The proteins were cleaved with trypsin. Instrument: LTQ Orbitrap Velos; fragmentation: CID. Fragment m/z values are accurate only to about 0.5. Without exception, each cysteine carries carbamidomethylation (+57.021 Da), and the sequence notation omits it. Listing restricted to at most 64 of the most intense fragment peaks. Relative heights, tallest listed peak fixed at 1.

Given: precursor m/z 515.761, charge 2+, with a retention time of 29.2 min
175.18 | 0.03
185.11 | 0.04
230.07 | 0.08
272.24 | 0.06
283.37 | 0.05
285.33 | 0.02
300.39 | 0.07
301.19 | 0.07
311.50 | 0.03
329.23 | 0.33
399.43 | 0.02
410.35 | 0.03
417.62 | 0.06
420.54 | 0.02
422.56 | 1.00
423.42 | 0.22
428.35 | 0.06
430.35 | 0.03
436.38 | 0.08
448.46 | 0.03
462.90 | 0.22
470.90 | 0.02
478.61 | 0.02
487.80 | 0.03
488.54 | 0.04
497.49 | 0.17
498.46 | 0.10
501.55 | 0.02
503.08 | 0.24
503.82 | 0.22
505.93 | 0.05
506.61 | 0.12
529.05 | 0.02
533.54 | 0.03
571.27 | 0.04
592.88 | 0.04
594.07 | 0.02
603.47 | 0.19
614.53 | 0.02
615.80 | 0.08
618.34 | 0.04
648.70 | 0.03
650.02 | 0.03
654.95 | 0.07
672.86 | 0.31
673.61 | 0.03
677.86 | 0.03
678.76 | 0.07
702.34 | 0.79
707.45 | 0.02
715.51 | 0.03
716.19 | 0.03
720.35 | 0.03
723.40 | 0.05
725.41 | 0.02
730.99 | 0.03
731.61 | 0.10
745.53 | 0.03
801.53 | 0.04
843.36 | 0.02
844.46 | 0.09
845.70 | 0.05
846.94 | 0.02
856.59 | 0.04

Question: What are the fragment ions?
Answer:
* 175.18 = y1 +R
* 488.54 = y4 +AEL
* 603.47 = y5 +D
* 702.34 = y6 +V
* 801.53 = y7 +V
* 230.07 = b3 +DGG
* 329.23 = b4 +V
* 428.35 = b5 +V
* 856.59 = b9
* 399.43 = y3-H2O
* 410.35 = b5-H2O
* 725.41 = b8-H2O
* 301.19 = a4
* 506.61 = parent-H2O++

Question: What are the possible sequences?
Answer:
1. DGGVVDAELR (very high)

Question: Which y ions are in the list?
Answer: y1, y4, y5, y6 and y7.

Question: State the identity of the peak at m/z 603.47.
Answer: m/z 603.47 = y5; the last 5 residues (DAELR), charge 1+.

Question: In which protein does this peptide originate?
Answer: Glucose-methanol-choline oxidoreductase N-terminal domain-containing protein (BN1708_015652, A0A0G4M6Y8), residues 534 to 543 (shared; other genes: 3).